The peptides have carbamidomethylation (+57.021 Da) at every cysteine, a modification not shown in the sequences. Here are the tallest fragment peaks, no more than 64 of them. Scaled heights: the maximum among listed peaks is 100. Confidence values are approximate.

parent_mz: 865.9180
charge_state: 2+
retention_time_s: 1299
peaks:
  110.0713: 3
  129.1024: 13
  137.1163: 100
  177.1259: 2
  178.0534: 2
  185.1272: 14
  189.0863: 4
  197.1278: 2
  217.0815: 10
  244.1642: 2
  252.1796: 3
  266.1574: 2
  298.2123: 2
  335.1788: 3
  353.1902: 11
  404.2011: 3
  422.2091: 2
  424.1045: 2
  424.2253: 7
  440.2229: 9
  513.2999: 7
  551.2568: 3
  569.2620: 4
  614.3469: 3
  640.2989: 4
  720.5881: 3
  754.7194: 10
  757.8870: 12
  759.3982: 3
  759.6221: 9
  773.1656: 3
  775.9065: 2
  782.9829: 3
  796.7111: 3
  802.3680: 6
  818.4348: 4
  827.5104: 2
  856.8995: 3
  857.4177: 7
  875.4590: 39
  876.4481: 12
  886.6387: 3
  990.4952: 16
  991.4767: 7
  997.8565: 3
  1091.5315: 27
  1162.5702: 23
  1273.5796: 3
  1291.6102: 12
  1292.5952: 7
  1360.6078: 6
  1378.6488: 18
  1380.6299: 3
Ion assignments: y1 at 185.13; y2 at 298.21; y4 at 513.30; y5 at 614.35; y7 at 818.43; y8 at 875.46; y9 at 990.50; y10 at 1091.53; y11 at 1162.57; y12 at 1291.61; y13 at 1378.65; y14(2+) at 757.89; b2 at 217.08; b3 at 353.19; b4 at 440.22; b5 at 569.26; b6 at 640.30; b3-18 at 335.18; b4-18 at 422.21; b5-18 at 551.26; a2 at 189.09; precursor-18(2+) at 856.90; internal EK(+8.01) at 266.16; internal K(+8.01)SEA at 424.23
Best hit: SEK(+8.01)SEATDGGFTSQIR(+10.01)
Posterior probability: 0.99
Modified residues: a heavy SILAC label on K3 and a heavy SILAC label on R16
Theoretical neutral mass: 1729.8238 Da
Species: Homo sapiens

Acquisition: This one is from Homo sapiens. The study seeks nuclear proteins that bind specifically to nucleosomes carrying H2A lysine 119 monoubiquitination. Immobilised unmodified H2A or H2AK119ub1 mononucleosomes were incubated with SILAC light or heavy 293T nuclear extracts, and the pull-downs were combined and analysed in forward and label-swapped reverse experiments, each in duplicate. Sample conditions: strain: HEK293T; material: nuclear extract pull-down; extract: mononucleosome pull-down, in-gel digest; bait: H2AK119ub1 mononucleosome and unmodified H2A mononucleosome mixed. Proteins were cut into peptides with trypsin. Which instrument and fragmentation? Q Exactive and HCD.